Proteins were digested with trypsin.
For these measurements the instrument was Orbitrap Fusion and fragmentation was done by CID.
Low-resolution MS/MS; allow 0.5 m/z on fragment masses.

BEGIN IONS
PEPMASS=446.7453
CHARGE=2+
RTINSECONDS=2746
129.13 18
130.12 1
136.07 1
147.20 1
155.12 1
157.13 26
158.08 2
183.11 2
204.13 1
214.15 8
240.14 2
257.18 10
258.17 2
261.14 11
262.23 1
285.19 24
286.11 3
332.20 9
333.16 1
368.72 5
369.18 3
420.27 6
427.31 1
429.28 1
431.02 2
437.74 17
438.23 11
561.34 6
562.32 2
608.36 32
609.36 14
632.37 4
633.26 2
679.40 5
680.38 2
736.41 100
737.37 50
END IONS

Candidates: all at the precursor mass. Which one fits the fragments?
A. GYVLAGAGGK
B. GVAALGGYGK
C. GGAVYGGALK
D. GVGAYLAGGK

Which one? D, GVGAYLAGGK. The number of matched b and y ions is 6 for A, 6 for B, 5 for C and 13 for D.

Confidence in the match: 99%
Annotation:
129.13 a(2) or y(1)-H2O
136.07 immonium Y
157.13 b(2)
204.13 y(2)
214.15 b(3)
257.18 a(4)
261.14 y(3)
285.19 b(4)
332.20 y(4)
368.72 y(8)^2+
420.27 a(5)
437.74 precursor-H2O^2+
561.34 b(6)
562.32 b(6) 13C
608.36 y(6)
609.36 y(6) 13C
632.37 b(7)
679.40 y(7)
680.38 y(7) 13C
736.41 y(8)
737.37 y(8) 13C